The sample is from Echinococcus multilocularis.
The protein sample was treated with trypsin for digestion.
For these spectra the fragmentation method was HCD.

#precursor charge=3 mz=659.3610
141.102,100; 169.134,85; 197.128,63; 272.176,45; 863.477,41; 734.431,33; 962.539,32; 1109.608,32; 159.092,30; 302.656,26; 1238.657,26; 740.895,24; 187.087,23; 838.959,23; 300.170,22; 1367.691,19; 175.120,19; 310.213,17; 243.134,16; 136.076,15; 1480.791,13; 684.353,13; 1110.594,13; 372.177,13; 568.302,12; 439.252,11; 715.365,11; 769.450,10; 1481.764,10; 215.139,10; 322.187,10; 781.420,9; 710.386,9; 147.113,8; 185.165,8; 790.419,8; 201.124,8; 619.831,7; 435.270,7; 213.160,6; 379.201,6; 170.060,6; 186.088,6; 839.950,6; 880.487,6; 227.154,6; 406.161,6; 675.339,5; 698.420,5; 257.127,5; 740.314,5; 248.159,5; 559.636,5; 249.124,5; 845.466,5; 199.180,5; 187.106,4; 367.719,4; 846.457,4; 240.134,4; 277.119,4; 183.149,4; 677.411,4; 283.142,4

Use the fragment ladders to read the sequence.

Precursor m/z 659.3610 at 3+ works out to 1975.061 Da neutral mass.

Reading from the C-terminal end, the y series starts at water plus a proton (19.018):
y1 175.120: +156.102 = R
y2 322.187: +147.067 = F
y3 435.270: +113.083 = L/I
y5 677.411: +242.141 = a gap, perhaps E + L/I, or K + N
y6 734.431: +57.020 = G
y7 863.477: +129.046 = E
y8 962.539: +99.062 = V
y9 1109.608: +147.069 = F
y10 1238.657: +129.049 = E
y11 1367.691: +129.034 = E
y12 1480.791: +113.100 = L/I
Subtracting the last y ion from MH+: 495.28 = a gap that this step does not resolve

Putting the steps together: (495.28 Da)LEEFVEG(242.141 Da)LFR. This is not a full sequence. Each L may be isoleucine.

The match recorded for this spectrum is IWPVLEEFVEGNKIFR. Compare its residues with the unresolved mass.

495.28: IWPV, 495.285 by calculation
242.141: NK, 242.138 by calculation
Whole peptide: calculated 1975.057 Da, measured 1975.061.

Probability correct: 0.98
Ion assignments:
175.120 y1
322.187 y2
435.270 y3
677.411 y5
734.431 y6
367.719 y6^2+
863.477 y7
962.539 y8
1109.608 y9
1238.657 y10
619.831 y10^2+
1367.691 y11
684.353 y11^2+
1480.791 y12
740.895 y12^2+
790.419 y13^2+
838.959 y14^2+
559.636 y14^3+
300.170 b2
845.466 y7-18
846.457 y7-17
675.339 y11-18^2+
781.420 y13-18^2+
272.176 a2
169.134 int PV-28
185.165 int VL-28
197.128 int PV
213.160 int VL
215.139 int LE-28
243.134 int LE
249.124 int EF-28
277.119 int EF
310.213 int PVL
372.177 int LEE
406.161 int EEF
439.252 int PVLE
568.302 int PVLEE
715.365 int PVLEEF
159.092 immonium W